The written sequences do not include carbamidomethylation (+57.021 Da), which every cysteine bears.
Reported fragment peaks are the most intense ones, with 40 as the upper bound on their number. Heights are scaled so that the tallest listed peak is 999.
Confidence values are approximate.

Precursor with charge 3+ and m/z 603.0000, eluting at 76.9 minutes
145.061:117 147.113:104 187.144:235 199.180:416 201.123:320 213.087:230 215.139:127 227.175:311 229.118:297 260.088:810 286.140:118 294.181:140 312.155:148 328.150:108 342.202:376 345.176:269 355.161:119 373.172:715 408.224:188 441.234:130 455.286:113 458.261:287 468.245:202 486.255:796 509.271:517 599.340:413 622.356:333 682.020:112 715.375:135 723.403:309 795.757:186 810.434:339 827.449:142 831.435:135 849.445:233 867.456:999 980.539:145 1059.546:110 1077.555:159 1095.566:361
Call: SGDLIIIDLGSTLTNFK
Est. probability: 99%
Chemical formula: C81H135N19O27
Calculated mass: 1805.9775 Da
Matched intensity: 89%
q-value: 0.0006
Observed mass: 1805.978 Da
Specificity: one end was not made by the enzyme
Annotated peaks:
| m/z | ion |
|---|---|
| 867.456 | y8 |
| 260.088 | b3 |
| 486.255 | b5 |
| 373.172 | b4 |
| 509.271 | y4 |
| 199.180 | internal-LI-CO |
| 599.340 | b6 |
| 342.202 | internal-DLI |
| 1095.566 | y10 |
| 810.434 | y7 |
| 622.356 | y5 |
| 201.123 | internal-DL-CO |
| 227.175 | internal-LI |
| 723.403 | y6 |
| 229.118 | internal-DL |
| 458.261 | a5 |
| 345.176 | a4 |
| 187.144 | internal-TL-CO |
| 849.445 | y8-H2O |
| 468.245 | b5-H2O |
| 408.224 | y3 |
| 1077.555 | y10-H2O |
| 980.539 | y9 |
| 827.449 | b8 |
| 294.181 | y2 |
| 215.139 | internal-TL |
| 355.161 | b4-H2O |
| 286.140 | internal-GDL |
| 145.061 | b2 |
| 455.286 | internal-DLII |
| 147.113 | y1 |

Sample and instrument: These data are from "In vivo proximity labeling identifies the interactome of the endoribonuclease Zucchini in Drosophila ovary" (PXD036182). Derived from Drosophila melanogaster. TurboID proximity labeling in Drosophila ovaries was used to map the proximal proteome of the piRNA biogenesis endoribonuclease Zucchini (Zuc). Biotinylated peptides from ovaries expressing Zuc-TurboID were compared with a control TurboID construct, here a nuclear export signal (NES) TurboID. Sample details: material: ovary; genotype: transgenic Zucchini-TurboID; treatment: bait: Zucchini-TurboID; extract: streptavidin-enriched biotinylated peptides. enzyme=trypsin. Instrument used: Orbitrap Eclipse. Fragmentation used: HCD.